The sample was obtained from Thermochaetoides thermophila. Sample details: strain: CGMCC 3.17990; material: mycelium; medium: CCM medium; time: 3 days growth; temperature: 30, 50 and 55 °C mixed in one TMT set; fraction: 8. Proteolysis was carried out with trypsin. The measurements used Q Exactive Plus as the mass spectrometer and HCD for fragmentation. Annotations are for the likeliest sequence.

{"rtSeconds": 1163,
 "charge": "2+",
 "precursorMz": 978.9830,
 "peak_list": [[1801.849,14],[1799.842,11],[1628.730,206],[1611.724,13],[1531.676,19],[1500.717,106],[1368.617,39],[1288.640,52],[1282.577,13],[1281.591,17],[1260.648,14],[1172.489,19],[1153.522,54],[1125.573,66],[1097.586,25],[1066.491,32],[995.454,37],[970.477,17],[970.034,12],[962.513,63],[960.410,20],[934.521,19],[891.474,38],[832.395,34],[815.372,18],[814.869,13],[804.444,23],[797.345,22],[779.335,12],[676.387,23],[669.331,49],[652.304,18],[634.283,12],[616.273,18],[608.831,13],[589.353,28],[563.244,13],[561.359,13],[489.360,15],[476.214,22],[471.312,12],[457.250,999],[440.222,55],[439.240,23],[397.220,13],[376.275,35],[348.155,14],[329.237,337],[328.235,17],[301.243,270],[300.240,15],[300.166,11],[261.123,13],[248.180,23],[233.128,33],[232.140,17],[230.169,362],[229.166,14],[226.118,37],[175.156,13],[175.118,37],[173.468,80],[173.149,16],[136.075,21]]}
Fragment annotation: 136.075 -> Imm-Y | 175.118 -> y1 | 226.118 -> int(PQ) | 230.169 -> tag ion | 232.140 -> y2 | 233.128 -> int(PY-CO) | 261.123 -> int(PY) | 301.243 -> a1 | 329.237 -> b1 | 348.155 -> int(PYS) | 439.240 -> y4-H2O | 440.222 -> y4-NH3 | 457.250 -> y4 | 476.214 -> int(PYSQ) | 561.359 -> a3 | 563.244 -> int(PYSQS) | 589.353 -> b3 | 634.283 -> int(PYSQSA) | 652.304 -> y6-NH3 | 669.331 -> y6 | 676.387 -> b4 | 804.444 -> b5 | 814.869 -> y14^2 | 815.372 -> y7-NH3 | 832.395 -> y7 | 891.474 -> b6 | 934.521 -> a7 | 962.513 -> b7 | 970.477 -> precursor-NH3^2 | 995.454 -> y8 | 1066.491 -> y9 | 1097.586 -> a8 | 1125.573 -> b8 | 1153.522 -> y10 | 1260.648 -> a9 | 1281.591 -> y11 | 1288.640 -> b9 | 1368.617 -> y12 | 1500.717 -> b11 | 1531.676 -> y13 | 1628.730 -> y14
Best hit: [TMT6plex]-VPYSQSAYYPDPQGR
Posterior probability: 99%
Elemental formula: C86[13C]4H130N21[15N]O27
Error: -3.4 ppm
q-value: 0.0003
Stretches of unproven order: P10-D11, P12-Q13